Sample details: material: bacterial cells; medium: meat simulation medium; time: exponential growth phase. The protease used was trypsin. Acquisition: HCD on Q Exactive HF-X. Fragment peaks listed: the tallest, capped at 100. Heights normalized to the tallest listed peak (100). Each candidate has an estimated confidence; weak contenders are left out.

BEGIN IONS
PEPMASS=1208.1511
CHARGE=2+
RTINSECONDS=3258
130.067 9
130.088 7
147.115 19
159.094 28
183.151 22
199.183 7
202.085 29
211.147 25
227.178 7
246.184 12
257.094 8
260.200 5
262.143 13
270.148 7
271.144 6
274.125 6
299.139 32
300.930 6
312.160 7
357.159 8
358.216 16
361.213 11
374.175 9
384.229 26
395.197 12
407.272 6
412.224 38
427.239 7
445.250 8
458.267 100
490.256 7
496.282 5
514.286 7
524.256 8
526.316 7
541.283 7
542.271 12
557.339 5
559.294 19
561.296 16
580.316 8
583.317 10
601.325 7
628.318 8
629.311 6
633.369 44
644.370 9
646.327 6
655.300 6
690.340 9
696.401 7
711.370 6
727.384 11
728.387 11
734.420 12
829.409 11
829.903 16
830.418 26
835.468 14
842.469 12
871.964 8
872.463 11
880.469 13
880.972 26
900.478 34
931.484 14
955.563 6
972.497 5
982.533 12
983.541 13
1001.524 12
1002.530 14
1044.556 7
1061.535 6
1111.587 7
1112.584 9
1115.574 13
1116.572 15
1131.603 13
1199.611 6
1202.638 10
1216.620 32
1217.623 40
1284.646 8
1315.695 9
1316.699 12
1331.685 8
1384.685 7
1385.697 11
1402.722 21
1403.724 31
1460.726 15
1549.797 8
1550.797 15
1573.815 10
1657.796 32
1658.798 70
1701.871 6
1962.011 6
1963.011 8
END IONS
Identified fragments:
m/z 147.12: y1
m/z 262.14: y2
m/z 361.21: y3
m/z 458.27: y4
m/z 557.34: y5
m/z 644.37: y6
m/z 931.48: y9
m/z 1131.60: y11
m/z 1202.64: y12
m/z 1331.69: y13
m/z 1460.73: y14
m/z 1573.82: y15
m/z 1701.87: y16
m/z 227.18: b2
m/z 601.33: b6
m/z 842.47: b8
m/z 955.56: b9
m/z 130.09: y1-NH3
m/z 496.28: b5-H2O
m/z 583.32: b6-H2O
m/z 696.40: b7-H2O
m/z 199.18: a2
m/z 312.16: PVD internal
Proposed sequence: IIESASLQIEEASLTGESVPVDK (90%)
Chemical formula: C104H175N25O40; Calculated monoisotopic mass: 2414.2428 Da; Precursor mass error: +18.6 ppm; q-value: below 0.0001; Stretches of unproven order: E3-S6, S13-L14, T15-E17